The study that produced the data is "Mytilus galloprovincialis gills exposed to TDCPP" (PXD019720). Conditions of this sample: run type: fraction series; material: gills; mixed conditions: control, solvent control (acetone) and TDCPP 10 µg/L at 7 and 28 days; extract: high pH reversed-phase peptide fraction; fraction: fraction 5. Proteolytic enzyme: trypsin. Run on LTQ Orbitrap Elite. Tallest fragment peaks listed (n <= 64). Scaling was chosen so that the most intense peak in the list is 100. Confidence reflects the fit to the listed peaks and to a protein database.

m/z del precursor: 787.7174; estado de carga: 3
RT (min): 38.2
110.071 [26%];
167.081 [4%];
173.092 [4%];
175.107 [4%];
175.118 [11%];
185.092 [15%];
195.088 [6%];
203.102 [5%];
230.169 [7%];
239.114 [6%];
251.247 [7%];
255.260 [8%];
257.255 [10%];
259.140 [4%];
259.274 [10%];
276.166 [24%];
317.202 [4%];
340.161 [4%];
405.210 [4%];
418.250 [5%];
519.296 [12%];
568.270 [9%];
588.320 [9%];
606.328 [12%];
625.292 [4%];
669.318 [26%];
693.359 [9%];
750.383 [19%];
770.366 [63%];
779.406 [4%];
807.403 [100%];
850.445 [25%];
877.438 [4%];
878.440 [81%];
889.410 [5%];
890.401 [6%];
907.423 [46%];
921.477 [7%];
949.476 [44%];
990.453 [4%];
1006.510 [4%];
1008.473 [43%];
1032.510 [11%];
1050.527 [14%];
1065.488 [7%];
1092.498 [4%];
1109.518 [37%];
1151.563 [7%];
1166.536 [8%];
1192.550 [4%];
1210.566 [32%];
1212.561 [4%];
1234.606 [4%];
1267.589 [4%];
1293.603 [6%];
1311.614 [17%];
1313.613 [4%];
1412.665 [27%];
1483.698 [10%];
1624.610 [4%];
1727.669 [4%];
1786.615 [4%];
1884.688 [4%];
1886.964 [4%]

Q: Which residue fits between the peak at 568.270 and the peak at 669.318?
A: Delta = 101.048; match: threonine (T) (residue mass 101.048).

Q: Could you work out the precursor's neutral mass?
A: 2360.130 Da, the result of (m/z minus 1.00728) times 3.

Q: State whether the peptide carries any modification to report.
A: Yes, it is modified: a TMT 6/10/11-plex tag on the N-terminus.

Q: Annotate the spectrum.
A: b7 807.40; b8 878.44; y6 770.37; y7 907.42; b9 949.48; y8 1008.47; y9 1109.52; y10 1210.57; y12 1412.67; immonium H 110.07; y5 669.32; a8 850.45; y2 276.17; b6 750.38; y11 1311.61; TT-H2O internal 185.09; b10 1050.53; b3 519.30; b4 606.33; b10-H2O 1032.51; y1 175.12; y13 1483.70; b5 693.36; b4-H2O 588.32; y4 568.27; b11 1151.56; whole tag 230.17; a9 921.48; TH internal 239.11; y7-NH3 890.40; y11-H2O 1293.60; b2 418.25; TT internal 203.10; y7-H2O 889.41; a7 779.41; TTH internal 340.16; y9-NH3 1092.50; TT-CO internal 175.11; y10-H2O 1192.55; y8-H2O 990.45; b12-H2O 1234.61; y3 405.21; AT internal 173.09; y2-NH3 259.14; b1 317.20

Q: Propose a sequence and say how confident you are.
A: {"[+229.1629]-STTSSGGAATTTTTHTTYETR": "99%"}